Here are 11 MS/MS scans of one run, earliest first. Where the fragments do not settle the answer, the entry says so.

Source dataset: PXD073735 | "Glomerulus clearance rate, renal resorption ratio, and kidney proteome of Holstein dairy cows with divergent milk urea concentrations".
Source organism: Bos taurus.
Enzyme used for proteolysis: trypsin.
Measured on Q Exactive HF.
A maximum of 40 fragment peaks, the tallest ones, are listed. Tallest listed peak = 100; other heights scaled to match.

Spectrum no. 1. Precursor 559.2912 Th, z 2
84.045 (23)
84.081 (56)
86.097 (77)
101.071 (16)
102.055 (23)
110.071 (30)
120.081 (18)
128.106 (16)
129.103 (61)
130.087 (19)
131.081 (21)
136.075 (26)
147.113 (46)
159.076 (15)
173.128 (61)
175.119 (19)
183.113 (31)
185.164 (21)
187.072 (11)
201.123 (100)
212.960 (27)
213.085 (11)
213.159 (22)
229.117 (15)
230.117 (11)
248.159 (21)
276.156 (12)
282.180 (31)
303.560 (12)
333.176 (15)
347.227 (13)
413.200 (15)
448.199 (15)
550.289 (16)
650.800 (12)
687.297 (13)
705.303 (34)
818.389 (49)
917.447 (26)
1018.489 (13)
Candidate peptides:
- VTVLEQN[Deamidated]GEK | very high
Formula: C47H80N12O19; Matched intensity: 75%; Species: Bos taurus; Neutral mass: 1116.568 Da
Peak assignments:
| m/z | ion |
|---|---|
| 84.045 | imm. E-H2O |
| 84.081 | imm. K-NH3 |
| 86.097 | imm. L/I |
| 101.071 | imm. Q |
| 102.055 | imm. E |
| 129.103 | y(1)-H2O+ |
| 130.087 | y(1)-NH3+ |
| 147.113 | y(1)+ |
| 159.076 | int(GE-CO) |
| 173.128 | a(2)+ |
| 183.113 | b(2)-H2O+ |
| 185.164 | int(VL-CO) |
| 187.072 | int(GE) |
| 201.123 | b(2)+ |
| 213.159 | int(VL) |
| 276.156 | y(2)+ |
| 282.180 | b(3)-H2O+ |
| 333.176 | y(3)+ |
| 448.199 | y(4)+ |
| 550.289 | prec-H2O++ |
| 687.297 | y(6)-H2O+ |
| 705.303 | y(6)+ |
| 818.389 | y(7)+ |
| 917.447 | y(8)+ |
| 1018.489 | y(9)+ |

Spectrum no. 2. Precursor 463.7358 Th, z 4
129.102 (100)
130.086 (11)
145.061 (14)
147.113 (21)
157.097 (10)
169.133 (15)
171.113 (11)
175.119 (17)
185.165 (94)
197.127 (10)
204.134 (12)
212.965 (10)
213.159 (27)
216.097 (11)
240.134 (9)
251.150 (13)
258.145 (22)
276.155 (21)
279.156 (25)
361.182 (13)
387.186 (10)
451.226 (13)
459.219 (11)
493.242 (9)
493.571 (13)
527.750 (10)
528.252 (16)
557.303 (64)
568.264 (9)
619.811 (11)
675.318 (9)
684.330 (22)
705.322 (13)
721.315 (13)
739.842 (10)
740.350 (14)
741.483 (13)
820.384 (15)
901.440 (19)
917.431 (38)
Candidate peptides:
- VLGSQEALHPVH[Oxidation]YEEK | low
- VLGSQEALH[Oxidation]PVHYEEK | very low
- VLGSQEALHP[Oxidation]VHYEEK | very low
Neutral mass: 1850.914 Da
Peak assignments (first sequence):
| m/z | ion |
|---|---|
| 129.102 | y(1)-H2O+ |
| 130.086 | y(1)-NH3+ |
| 145.061 | int(GS) |
| 147.113 | y(1)+ |
| 169.133 | int(PV-CO) |
| 171.113 | int(LG) |
| 185.165 | a(2)+ |
| 197.127 | int(PV) |
| 213.159 | b(2)+ |
| 216.097 | int(SQ) |
| 251.150 | int(LH) |
| 258.145 | y(2)-H2O+ |
| 276.155 | y(2)+ |
| 387.186 | y(3)-H2O+ |
| 451.226 | int(EALH) |
| 459.219 | y(7)++ |
| 527.750 | y(8)++ |
| 528.252 | y(13)+++ |
| 557.303 | b(11)-H2O++ |
| 568.264 | y(4)+ |
| 619.811 | y(10)++ |
| 684.330 | y(11)++ |
| 721.315 | y(5)+ |
| 739.842 | y(12)-NH3++ |
| 740.350 | y(12)-NH3++ isotope |
| 820.384 | y(6)+ |
| 917.431 | y(7)+ |

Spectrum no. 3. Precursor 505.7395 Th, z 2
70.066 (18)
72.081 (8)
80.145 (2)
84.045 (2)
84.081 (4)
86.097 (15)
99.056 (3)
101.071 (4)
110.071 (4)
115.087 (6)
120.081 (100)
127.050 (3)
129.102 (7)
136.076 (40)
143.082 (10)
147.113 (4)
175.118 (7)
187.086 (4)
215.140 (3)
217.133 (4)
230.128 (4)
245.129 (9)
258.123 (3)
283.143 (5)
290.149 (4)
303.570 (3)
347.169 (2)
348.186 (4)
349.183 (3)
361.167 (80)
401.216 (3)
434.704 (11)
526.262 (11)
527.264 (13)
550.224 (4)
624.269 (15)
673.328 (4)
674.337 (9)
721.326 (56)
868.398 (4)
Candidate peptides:
- AAFPGW[Dioxidation]SSR | high
Formula: C45H63N13O14; Matched intensity: 66%; Species: Bos taurus; Neutral mass: 1009.464 Da
Peak assignments:
| m/z | ion |
|---|---|
| 70.066 | imm. P |
| 115.087 | a(2)+ |
| 120.081 | imm. F |
| 143.082 | b(2)+ |
| 175.118 | y(1)+ |
| 245.129 | y(2)-NH3+ |
| 290.149 | b(3)+ |
| 349.183 | y(3)+ |
| 361.167 | y(6)++ |
| 434.704 | y(7)++ |
| 550.224 | y(4)-NH3+ |
| 624.269 | y(5)+ |
| 721.326 | y(6)+ |
| 868.398 | y(7)+ |

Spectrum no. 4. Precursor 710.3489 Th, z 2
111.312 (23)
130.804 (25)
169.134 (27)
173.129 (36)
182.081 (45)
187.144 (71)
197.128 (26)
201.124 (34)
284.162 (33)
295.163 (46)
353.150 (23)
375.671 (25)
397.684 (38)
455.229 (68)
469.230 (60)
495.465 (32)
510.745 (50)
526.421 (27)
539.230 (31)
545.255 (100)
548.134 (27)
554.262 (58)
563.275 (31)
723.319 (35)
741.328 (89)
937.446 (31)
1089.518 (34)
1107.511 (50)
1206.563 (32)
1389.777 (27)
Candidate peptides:
- TYHHTTPVTSLY | high
Formula: C65H94N16O20; Matched intensity: 53%; Species: Bos taurus; Neutral mass: 1418.683 Da
Peak assignments:
| m/z | ion |
|---|---|
| 169.134 | int(PV-CO) |
| 173.129 | int(VT-CO) |
| 182.081 | y(1)+ |
| 197.128 | int(PV) |
| 201.124 | int(VT) |
| 295.163 | y(2)+ |
| 469.230 | b(8)++ |
| 510.745 | b(9)-H2O++ |
| 539.230 | b(4)+ |
| 554.262 | b(10)-H2O++ |
| 563.275 | b(10)++ |
| 723.319 | b(6)-H2O+ |
| 741.328 | b(6)+ |
| 937.446 | b(8)+ |
| 1107.511 | b(10)-H2O+ |

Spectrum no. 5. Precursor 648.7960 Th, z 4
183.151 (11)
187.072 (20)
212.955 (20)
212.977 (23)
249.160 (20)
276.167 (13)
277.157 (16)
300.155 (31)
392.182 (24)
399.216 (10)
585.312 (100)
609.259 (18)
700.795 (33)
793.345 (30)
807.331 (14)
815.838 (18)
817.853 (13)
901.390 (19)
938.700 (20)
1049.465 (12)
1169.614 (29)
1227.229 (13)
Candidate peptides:
- GELLGC[Propionamide]FGLTEPNHGSDPSGM[Oxidation]ETR isolated at M+1 | high
Formula: C107H167N31O40S2; Matched intensity: 35%; Species: Bos taurus; Neutral mass: 2591.155 Da (M+1 peak)
Peak assignments:
| m/z | ion |
|---|---|
| 187.072 | b(2)+ |
| 276.167 | y(2)+ |
| 300.155 | b(3)+ |
| 609.259 | y(5)+ |
| 700.795 | y(13)++ |
| 793.345 | y(7)+ |
| 807.331 | y(15)-NH3++ |
| 815.838 | y(15)++ |

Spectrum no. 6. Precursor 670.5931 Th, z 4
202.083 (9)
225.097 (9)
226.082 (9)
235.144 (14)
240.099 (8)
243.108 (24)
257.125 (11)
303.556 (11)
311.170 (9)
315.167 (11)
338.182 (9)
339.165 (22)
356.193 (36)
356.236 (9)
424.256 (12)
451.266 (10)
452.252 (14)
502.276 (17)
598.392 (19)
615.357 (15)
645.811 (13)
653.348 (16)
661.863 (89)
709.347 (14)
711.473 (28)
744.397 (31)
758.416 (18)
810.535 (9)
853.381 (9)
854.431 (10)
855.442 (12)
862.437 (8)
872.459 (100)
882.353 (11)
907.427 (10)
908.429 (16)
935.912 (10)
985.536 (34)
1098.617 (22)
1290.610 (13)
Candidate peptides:
- VKASVLIVYGDQDPM[Oxidation]GQTSFEHLK isolated at M+1 | low
Neutral mass: 2678.343 Da (M+1 peak)
Peak assignments:
| m/z | ion |
|---|---|
| 356.236 | b(7)++ |
| 598.392 | b(6)+ |
| 645.811 | y(11)++ |
| 711.473 | b(7)+ |
| 810.535 | b(8)+ |
| 853.381 | y(15)++ |
| 1290.610 | y(11)+ |

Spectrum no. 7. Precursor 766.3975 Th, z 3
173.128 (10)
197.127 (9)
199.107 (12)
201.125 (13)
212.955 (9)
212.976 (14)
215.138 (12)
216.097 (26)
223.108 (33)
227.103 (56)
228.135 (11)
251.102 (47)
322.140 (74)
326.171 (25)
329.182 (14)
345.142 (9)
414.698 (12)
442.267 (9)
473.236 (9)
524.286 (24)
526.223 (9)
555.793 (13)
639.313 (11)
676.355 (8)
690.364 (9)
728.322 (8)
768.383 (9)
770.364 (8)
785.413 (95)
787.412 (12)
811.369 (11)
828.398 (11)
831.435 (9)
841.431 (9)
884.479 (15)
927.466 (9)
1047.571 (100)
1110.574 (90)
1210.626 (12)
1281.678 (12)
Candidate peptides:
- TNLDGMITVQLPEVPANENIK isolated at M+1 | high
- TNLDGMITVQ[Deamidated]LPEVPANENIK | very low
Formula: C99H166N26O34S; Matched intensity: 36%; Species: Bos taurus; Neutral mass: 2296.171 Da (M+1 peak)
Peak assignments (first sequence):
| m/z | ion |
|---|---|
| 216.097 | b(2)+ |
| 326.171 | int(PEV) |
| 329.182 | b(3)+ |
| 442.267 | int(ITVQ) |
| 526.223 | int(PANEN) |
| 555.793 | y(10)++ |
| 728.322 | b(7)-NH3+ |
| 768.383 | y(7)-NH3+ |
| 785.413 | y(7)+ |
| 884.479 | y(8)+ |
| 927.466 | b(9)-H2O+ |
| 1110.574 | y(10)+ |

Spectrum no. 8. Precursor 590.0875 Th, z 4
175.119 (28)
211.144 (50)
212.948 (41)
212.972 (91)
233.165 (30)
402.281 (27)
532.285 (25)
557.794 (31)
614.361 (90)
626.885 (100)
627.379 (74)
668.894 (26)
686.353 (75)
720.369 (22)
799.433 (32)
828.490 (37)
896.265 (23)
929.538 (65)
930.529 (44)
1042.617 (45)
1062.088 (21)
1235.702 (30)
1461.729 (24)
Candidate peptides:
- VM[Oxidation]TIAPGLFGTPLLTTLPDKVR isolated at M+1 | moderate
- VMTIAP[Oxidation]GLFGTPLLTTLPDKVR isolated at M+1 | very low
Species: Bos taurus; Neutral mass: 2356.321 Da (M+1 peak)
Peak assignments (first sequence):
| m/z | ion |
|---|---|
| 175.119 | y(1)+ |
| 211.144 | int(PL) |
| 402.281 | y(3)+ |
| 532.285 | b(5)+ |
| 614.361 | y(5)+ |
| 626.885 | y(11)++ |
| 668.894 | y(12)-NH3++ |
| 686.353 | b(7)+ |
| 799.433 | b(8)+ |
| 828.490 | y(7)+ |
| 929.538 | y(8)+ |
| 1042.617 | y(9)+ |

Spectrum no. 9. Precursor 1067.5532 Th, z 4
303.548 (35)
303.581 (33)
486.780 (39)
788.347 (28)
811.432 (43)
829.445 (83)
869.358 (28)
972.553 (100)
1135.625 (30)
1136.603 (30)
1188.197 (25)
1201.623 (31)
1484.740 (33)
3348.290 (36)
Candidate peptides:
- SPPSVTLFPPSTEELNGNKATLVC[Propionamide]LISDFYPGSVTVVWK isolated at M+3 | very low
- SPPSVTLFPPSTEELN[Deamidated]GNKATLVC[Propionamide]LISDFYPGSVTVVWK isolated at M+2 | very low
Neutral mass: 4266.184 Da (M+3 peak)
Peak assignments (first sequence):
| m/z | ion |
|---|---|
| 486.780 | y(9)++ |
| 811.432 | b(8)-H2O+ |
| 829.445 | b(8)+ |
| 972.553 | y(9)+ |
| 1135.625 | y(10)+ |
| 1484.740 | y(13)+ |

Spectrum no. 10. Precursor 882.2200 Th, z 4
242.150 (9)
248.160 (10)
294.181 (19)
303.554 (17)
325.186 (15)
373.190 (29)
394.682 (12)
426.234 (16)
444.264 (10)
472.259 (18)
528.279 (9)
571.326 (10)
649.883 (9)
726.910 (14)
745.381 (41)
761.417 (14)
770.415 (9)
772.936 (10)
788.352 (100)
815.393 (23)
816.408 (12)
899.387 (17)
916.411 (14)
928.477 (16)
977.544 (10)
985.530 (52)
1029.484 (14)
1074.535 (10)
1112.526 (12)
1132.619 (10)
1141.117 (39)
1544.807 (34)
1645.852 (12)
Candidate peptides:
- MIQVVDEIDSIPTLPNLTPLFITIDPERDTK isolated at M+2 | high
Formula: C158H259N37O51S; Matched intensity: 57%; Species: Bos taurus; Neutral mass: 3524.851 Da (M+2 peak)
Peak assignments:
| m/z | ion |
|---|---|
| 242.150 | int(IQ) |
| 248.160 | y(2)+ |
| 325.186 | int(LPN) |
| 373.190 | b(3)+ |
| 426.234 | int(TLPN) |
| 444.264 | a(4)+ |
| 472.259 | b(4)+ |
| 571.326 | b(5)+ |
| 745.381 | y(6)+ |
| 815.393 | b(7)+ |
| 928.477 | b(8)+ |
| 985.530 | y(17)++ |
| 1074.535 | y(9)+ |
| 1112.526 | b(10)-H2O+ |
| 1132.619 | y(20)-NH3++ |
| 1141.117 | y(20)++ |
| 1544.807 | y(13)+ |
| 1645.852 | y(14)+ |

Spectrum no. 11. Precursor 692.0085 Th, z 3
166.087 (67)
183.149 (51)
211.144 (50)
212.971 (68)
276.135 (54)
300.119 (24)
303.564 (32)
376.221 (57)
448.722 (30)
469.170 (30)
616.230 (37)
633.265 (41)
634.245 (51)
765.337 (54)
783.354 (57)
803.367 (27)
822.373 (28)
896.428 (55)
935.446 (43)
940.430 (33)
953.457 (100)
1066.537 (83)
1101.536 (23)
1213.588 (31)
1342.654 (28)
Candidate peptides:
- EPSPDSGLLGLFQDQNPLF | high
Formula: C94H140N22O31; Matched intensity: 63%; Species: Bos taurus; Neutral mass: 2073.004 Da
Peak assignments:
| m/z | ion |
|---|---|
| 166.087 | y(1)+ |
| 183.149 | int(PL-CO) |
| 211.144 | int(PL) |
| 276.135 | int(FQ) |
| 300.119 | int(SPD) |
| 376.221 | y(3)+ |
| 765.337 | b(8)-H2O+ |
| 783.354 | b(8)+ |
| 896.428 | b(9)+ |
| 935.446 | b(10)-H2O+ |
| 953.457 | b(10)+ |
| 1066.537 | b(11)+ |
| 1213.588 | b(12)+ |